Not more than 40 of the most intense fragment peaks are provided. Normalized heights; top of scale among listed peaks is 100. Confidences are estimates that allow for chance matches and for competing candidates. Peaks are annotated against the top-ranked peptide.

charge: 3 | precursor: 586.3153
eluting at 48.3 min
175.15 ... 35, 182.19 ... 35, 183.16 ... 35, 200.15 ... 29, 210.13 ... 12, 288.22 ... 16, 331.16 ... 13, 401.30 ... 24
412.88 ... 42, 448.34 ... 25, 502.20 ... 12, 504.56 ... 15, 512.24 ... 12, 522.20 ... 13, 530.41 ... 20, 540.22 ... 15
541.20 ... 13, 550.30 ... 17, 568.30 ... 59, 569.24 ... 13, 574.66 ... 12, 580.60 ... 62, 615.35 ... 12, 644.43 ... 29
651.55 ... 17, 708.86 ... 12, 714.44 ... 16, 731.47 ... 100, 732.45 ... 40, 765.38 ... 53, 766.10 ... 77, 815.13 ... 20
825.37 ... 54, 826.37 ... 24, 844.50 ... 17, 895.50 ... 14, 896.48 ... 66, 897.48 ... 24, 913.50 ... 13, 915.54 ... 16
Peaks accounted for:
175.15: y1 +R
288.22: y2 +L
401.30: y3 +L
530.41: y4 +E
644.43: y5 +N
731.47: y6 +S
844.50: y7 +I
915.54: y8 +A
651.55: y11^2 +RDD
708.86: y12^2 +D
765.38: y13^2 +L
815.13: y14^2 +V
913.50: b8
714.44: y6-NH3
210.13: b2-H2O
412.88: b7-H2O^2
895.50: b8-H2O
448.34: b8-H2O^2
200.15: a2
580.60: p-H2O^3
732.45: y6+i
Hits:
* QVLDRDDAISNELLR (0.99)
Modifications: none
Theoretical neutral mass: 1755.9115 Da
Error: +7.1 ppm
Intensity explained: 54%
Bond coverage: 12 of 14
Precursor neutral mass: 1755.924 Da

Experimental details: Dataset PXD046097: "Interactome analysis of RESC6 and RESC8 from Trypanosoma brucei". In terms of species, the sample is from Trypanosoma brucei. Experimental condition: strain: procyclic form 29-13; material: mitochondrial extract; extract: streptavidin pulldown of biotinylated proteins; genotype: RESC8-TurboID, RESC14 RNAi. The protease here was trypsin. Recorded with HCD fragmentation (instrument: Orbitrap Fusion Lumos). The fragment scans are low resolution (about ±0.5 m/z).